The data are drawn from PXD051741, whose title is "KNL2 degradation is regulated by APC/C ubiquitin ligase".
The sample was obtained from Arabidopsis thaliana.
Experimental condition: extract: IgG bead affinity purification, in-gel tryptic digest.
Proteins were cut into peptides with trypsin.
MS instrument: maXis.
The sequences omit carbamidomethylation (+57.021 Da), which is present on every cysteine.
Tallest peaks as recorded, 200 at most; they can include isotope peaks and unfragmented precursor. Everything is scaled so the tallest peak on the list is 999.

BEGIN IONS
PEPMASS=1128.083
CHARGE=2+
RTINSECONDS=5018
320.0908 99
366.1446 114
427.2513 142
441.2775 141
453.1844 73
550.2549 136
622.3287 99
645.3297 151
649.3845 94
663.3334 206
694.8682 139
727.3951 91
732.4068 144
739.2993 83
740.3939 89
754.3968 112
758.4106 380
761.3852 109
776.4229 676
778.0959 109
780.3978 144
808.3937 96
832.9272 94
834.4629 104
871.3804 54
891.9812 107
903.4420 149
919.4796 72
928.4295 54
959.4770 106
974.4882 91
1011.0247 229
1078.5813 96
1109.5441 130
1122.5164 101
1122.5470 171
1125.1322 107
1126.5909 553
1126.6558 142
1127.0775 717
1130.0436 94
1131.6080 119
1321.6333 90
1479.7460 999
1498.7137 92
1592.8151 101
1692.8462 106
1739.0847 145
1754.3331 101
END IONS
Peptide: SSLFDIIPFLYPQQVGDTSK - fairly confident, 90%
Modifications: none
Chemical formula: C105H159N23O32
Theoretical neutral mass: 2254.1522 Da
Bond coverage: 5 of 19
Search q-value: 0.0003
Neutral mass: 2254.151 Da
Order not shown by the fragments: S1-D5, P8-L10, P12-K20
Ions assigned:
ion	m/z
b5	550.2549
b6-H2O	645.3297
b6	663.3334
b7-H2O	758.4106
b7	776.4229
y9	959.4770
y10	1122.5470
y13	1479.7460
y14	1592.8151